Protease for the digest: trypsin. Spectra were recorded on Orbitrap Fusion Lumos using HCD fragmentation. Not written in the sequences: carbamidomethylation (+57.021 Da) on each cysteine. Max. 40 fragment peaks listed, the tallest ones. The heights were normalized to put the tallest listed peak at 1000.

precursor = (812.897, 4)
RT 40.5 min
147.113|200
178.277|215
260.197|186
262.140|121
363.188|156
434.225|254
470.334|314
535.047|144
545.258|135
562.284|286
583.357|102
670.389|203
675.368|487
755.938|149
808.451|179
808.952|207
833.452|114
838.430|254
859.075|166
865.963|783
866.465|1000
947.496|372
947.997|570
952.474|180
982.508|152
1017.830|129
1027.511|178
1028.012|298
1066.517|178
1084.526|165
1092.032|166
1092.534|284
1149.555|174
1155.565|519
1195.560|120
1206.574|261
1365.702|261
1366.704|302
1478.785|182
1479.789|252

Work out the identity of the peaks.
- y1, 147.113
- y2, 262.140
- y3, 363.188
- y4, 434.225
- y5-NH3, 545.258
- y5, 562.284
- b5, 583.357
- b6, 670.389
- y6, 675.368
- b14²⁺, 808.451
- b14²⁺ 13C, 808.952
- b7, 833.452
- y7, 838.430
- b15²⁺, 865.963
- b15²⁺ 13C, 866.465
- b16²⁺, 947.496
- b16²⁺ 13C, 947.997
- y8, 952.474
- b17²⁺, 1027.511
- b17²⁺ 13C, 1028.012
- y9, 1066.517
- b18²⁺, 1092.032
- b18²⁺ 13C, 1092.534
- y10, 1195.560

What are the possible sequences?
RALIESYQNLTRVADYCENNYIQATDK (confident)

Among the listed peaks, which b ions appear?
b5, b6, b7, b14, b15, b16, b17 and b18.

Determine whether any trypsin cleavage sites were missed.
The sequence shows 2: after R1 and R12.

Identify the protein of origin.
Abl interactor 1 (ABI1, Q8IZP0, Homo sapiens), residues 17 to 43; it is shared, with other genes numbering 1.